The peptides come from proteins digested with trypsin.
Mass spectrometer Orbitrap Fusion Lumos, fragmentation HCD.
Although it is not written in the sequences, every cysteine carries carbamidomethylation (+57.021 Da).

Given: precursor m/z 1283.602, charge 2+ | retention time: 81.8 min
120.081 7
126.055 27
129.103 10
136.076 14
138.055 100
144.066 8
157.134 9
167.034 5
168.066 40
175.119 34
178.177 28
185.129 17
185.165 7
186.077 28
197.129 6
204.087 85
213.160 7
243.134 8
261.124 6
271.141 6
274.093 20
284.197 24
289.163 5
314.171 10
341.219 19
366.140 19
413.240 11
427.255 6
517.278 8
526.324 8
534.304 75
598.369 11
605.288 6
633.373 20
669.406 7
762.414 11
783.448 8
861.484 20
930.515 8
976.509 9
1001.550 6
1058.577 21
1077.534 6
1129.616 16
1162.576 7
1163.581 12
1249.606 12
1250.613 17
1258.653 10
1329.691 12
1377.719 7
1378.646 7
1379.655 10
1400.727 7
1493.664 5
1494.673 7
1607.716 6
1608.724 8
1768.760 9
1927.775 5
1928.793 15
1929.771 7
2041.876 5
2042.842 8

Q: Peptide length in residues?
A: Residue count: 22.

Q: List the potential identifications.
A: ALVLELCCNDESGEDVEVPYVR
Probability: 99%

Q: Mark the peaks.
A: immonium Y (136.076), a2 (157.134), y1 (175.119), b2 (185.129), b3 (284.197), y4-NH3 (517.278), b5 (526.324), y4 (534.304), y5 (633.373), y6 (762.414), y7 (861.484), y8 (976.509), y10 (1162.576), y11 (1249.606), y11 isotope (1250.613), y12 (1378.646), y12 isotope (1379.655), y13 (1493.664), y13 isotope (1494.673), y14 (1607.716), y14 isotope (1608.724), y16 (1927.775)

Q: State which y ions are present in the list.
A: y1, y4, y5, y6, y7, y8, y10, y11, y12, y13, y14 and y16.